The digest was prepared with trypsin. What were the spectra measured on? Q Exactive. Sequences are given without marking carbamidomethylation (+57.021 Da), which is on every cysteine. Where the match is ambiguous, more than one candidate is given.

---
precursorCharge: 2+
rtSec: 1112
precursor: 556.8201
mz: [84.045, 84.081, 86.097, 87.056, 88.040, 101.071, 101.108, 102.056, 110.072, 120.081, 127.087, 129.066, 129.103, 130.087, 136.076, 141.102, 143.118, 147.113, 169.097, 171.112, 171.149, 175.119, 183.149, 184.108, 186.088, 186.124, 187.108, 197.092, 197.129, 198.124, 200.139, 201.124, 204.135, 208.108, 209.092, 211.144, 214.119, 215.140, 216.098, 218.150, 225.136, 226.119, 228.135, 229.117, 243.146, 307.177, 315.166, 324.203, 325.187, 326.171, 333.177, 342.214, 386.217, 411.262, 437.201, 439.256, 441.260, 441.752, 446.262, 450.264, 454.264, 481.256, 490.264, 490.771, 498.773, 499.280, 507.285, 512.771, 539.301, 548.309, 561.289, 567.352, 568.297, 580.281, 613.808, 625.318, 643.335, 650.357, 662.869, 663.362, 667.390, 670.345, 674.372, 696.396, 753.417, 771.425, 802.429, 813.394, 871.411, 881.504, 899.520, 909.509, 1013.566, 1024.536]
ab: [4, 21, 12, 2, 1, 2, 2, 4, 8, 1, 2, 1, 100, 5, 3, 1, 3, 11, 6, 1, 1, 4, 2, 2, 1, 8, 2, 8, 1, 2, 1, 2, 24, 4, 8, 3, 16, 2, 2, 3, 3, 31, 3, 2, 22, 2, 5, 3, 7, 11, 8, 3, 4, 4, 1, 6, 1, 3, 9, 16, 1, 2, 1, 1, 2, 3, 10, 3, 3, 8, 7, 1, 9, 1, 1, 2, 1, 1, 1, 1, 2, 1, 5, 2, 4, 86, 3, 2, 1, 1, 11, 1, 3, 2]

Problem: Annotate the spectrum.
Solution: 147.113 y_1 +K | 204.135 y_2 +G | 333.177 y_3 +E | 446.262 y_4 +I | 561.289 y_5 +D | 674.372 y_6 +L | 771.425 y_7 +P | 386.217 y_7^2+ | 899.520 y_8 +K | 450.264 y_8^2+ | 1013.566 y_9 +N | 507.285 y_9^2+ | 214.119 b_2 +VN | 342.214 b_3 +K | 909.509 b_8 | 129.103 y_1-H2O | 130.087 y_1-NH3 | 187.108 y_2-NH3 | 315.166 y_3-H2O | 753.417 y_7-H2O | 881.504 y_8-H2O | 441.260 y_8-H2O^2+ | 441.752 y_8-NH3^2+ | 498.773 y_9-NH3^2+ | 197.092 b_2-NH3 | 324.203 b_3-H2O | 325.187 b_3-NH3 | 650.357 b_6-NH3 | 186.124 a_2 | 548.309 p-NH3^2+ | 183.149 internal-PL-CO | 201.124 internal-LD-CO | 211.144 internal-PL | 229.117 internal-LD | 243.146 internal-NK | 326.171 internal-PLD | 439.256 internal-PLDI | 454.264 internal-KPLD | 568.297 internal-PLDIE | 625.318 internal-PLDIEG | 84.045 immonium E-H2O | 84.081 immonium K-NH3 | 86.097 immonium L/I | 87.056 immonium N | 88.040 immonium D | 101.108 immonium K | 102.056 immonium E

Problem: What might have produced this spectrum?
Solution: VNKPLDIEGK (prob. 99%)

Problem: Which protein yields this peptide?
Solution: Signal recognition particle receptor FtsY (ftsY, A0A6L9JNB7), residues 209 to 218.

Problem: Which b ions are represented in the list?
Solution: b2, b3 and b8.

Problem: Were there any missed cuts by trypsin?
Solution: No missed sites.